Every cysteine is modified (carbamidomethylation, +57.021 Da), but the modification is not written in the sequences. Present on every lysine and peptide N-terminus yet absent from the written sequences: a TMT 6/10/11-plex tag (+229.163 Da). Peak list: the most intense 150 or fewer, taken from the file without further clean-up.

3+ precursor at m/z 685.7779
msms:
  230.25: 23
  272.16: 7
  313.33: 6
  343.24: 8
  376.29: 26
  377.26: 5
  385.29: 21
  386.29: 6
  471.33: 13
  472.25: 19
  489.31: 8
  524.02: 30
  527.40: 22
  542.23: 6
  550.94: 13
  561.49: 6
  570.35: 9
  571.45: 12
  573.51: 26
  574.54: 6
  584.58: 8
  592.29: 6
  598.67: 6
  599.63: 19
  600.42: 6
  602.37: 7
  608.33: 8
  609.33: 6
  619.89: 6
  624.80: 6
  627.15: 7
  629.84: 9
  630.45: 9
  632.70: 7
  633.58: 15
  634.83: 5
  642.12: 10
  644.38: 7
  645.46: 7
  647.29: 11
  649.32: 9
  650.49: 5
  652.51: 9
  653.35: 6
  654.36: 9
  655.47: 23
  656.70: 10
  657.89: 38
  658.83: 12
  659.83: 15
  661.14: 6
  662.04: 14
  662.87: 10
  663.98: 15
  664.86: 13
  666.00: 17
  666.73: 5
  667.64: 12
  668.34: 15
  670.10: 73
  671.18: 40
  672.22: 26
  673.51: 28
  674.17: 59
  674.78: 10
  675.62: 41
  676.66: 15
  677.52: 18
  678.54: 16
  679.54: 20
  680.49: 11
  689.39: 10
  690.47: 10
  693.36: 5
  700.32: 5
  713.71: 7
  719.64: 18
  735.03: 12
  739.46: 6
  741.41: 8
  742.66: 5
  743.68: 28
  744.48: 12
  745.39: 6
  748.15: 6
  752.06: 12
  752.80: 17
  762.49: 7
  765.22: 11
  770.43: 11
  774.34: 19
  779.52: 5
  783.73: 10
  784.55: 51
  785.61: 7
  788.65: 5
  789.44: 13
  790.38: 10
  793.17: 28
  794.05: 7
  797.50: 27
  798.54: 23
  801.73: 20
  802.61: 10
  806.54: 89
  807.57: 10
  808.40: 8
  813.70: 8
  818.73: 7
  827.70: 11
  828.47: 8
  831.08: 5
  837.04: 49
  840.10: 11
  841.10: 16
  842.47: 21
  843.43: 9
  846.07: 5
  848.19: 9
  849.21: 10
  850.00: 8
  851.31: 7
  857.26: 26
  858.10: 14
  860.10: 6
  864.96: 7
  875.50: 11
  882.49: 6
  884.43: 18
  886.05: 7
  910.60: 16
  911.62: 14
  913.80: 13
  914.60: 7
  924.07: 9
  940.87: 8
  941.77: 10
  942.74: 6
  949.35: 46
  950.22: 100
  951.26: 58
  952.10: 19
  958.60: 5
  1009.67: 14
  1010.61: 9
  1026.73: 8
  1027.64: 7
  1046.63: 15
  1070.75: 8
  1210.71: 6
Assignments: 376.29 (y1+) | 592.29 (y3+) | 689.39 (y4+) | 1046.63 (y5+) | 573.51 (y6++) | 629.84 (y7++) | 743.68 (y9++) | 793.17 (y10++) | 857.26 (y11++) | 343.24 (b1+) | 471.33 (b2+) | 570.35 (b3+) | 797.50 (b5+) | 910.60 (b6+) | 1009.67 (b7+) | 779.52 (b5-H2O+) | 377.26 (y1+ isotope) | 1010.61 (b7+ isotope)
Call: LQVNLLVKPSEK
Confidence in the match: 0.98
Not ruled out: none found
Mods: only the fixed ones
Calculated monoisotopic mass: 2054.3072 Da
Intensity explained: 13%
Cleavages seen: 9 of 11
Protein match: Platelet glycoprotein 4 (CD36, P16671)
Residues: 387-398
Taxon: Homo sapiens
Precursor neutral mass: 2054.312 Da
Stretches of unproven order: N4-L5, S10-E11

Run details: Species sampled: Homo sapiens. Sample details: strain: OCI-AML3; material: cells. The protease here was trypsin. Fragmentation technique: CID. Low-resolution MS/MS; allow 0.5 m/z on fragment masses.